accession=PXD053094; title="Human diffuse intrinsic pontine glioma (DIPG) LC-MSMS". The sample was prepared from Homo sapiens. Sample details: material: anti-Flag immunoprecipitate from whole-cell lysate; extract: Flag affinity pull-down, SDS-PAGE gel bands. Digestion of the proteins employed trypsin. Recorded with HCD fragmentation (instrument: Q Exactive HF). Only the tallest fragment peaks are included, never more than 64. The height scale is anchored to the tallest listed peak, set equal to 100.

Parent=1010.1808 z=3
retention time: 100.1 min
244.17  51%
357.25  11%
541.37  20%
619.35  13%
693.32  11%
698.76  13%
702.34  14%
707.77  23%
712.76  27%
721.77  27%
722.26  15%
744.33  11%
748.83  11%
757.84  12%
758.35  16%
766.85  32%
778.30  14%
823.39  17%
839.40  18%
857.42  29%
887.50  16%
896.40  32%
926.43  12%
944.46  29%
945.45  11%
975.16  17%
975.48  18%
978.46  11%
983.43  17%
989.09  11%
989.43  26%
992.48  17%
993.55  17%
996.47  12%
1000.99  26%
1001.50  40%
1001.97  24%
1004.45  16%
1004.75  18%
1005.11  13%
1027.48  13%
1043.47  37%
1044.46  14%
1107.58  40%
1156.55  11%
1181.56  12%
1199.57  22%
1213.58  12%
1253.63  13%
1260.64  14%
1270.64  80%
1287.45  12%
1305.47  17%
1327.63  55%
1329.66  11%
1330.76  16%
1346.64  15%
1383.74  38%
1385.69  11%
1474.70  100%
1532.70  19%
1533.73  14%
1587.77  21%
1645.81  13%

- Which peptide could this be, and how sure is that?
  ESKDHFISPSAFGEILYNNFLFDIPK
Confidence: 0.99

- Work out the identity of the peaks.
  * 244.17 = y2
* 357.25 = y3
* 619.35 = y5
* 993.55 = y8
* 1107.58 = y9
* 1270.64 = y10
* 1383.74 = y11
* 744.33 = b6
* 857.42 = b7
* 944.46 = b8
* 1199.57 = b11
* 1346.64 = b12
* 702.34 = b13++
* 1532.70 = b14
* 766.85 = b14++
* 1645.81 = b15
* 823.39 = b15++
* 1253.63 = y10-NH3
* 839.40 = b7-H2O
* 926.43 = b8-H2O
* 1181.56 = b11-H2O
* 693.32 = b13-H2O++
* 757.84 = b14-H2O++
* 758.35 = b14-NH3++
* 1327.63 = b23-H2O++

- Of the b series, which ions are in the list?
  b6, b7, b8, b11, b12, b13, b14 and b15.

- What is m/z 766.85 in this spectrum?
  mz=766.85; ion=b14++; description=the first 14 residues (ESKDHFISPSAFGE), charge 2+

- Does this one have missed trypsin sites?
  Count: 1. Location: after K3.